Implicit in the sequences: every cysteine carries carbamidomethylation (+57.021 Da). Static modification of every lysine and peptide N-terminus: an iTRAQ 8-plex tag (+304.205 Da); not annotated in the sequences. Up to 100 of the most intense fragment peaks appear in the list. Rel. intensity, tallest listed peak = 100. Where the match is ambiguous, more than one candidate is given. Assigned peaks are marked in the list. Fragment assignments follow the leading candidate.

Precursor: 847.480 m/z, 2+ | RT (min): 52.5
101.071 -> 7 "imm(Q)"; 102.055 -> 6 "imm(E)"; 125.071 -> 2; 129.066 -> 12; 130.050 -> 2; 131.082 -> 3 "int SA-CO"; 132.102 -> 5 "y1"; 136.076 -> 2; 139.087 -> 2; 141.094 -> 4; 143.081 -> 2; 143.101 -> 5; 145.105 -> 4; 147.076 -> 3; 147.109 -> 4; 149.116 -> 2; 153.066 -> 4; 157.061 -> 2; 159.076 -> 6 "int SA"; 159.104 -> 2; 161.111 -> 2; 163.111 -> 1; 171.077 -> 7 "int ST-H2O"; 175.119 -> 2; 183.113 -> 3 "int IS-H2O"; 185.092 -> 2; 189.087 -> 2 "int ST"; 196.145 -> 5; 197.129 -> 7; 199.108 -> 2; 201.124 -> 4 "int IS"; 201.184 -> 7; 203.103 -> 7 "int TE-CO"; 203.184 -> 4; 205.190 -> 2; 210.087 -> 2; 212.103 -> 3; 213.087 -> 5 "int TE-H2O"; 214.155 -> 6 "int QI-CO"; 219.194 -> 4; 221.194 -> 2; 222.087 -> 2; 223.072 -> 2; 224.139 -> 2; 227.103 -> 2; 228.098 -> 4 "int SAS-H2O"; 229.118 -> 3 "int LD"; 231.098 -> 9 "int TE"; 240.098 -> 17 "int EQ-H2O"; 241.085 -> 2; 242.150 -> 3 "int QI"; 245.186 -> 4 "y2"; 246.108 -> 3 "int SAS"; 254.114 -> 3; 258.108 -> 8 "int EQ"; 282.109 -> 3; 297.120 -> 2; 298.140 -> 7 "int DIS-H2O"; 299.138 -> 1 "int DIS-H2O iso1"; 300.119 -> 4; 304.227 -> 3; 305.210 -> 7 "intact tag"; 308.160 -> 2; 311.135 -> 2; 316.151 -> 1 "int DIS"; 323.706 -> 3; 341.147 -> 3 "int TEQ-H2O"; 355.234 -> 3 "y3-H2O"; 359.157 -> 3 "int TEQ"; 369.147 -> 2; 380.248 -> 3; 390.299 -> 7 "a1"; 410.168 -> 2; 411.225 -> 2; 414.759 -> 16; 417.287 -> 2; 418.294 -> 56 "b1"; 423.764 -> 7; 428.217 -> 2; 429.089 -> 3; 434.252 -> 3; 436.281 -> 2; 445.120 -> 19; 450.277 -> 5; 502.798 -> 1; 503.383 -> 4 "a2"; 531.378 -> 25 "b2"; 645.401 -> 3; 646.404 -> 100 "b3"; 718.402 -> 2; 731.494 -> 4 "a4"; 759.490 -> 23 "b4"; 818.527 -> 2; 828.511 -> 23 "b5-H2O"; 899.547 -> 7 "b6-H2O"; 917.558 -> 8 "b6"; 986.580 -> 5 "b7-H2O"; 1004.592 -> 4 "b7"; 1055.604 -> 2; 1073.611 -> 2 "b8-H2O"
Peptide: LLDISASSTEQIL
Probability correct: 99%
Formula: C67[13C]7H128N17[15N]O26
Theoretical neutral mass: 1692.9452 Da
Intensity explained: 66%
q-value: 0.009
Source protein: Mitochondrial import inner membrane translocase subunit TIM44 (Timm44, O35094)
Order not shown by the fragments: S5-A6, S8-Q11

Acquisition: The origin of the sample is Rattus rattus. Experimental condition: material: INS-1E insulinoma cells; strain: INS-1E. Proteins were digested with trypsin. Peptides were fragmented with HCD and the spectra were recorded on LTQ Orbitrap Velos.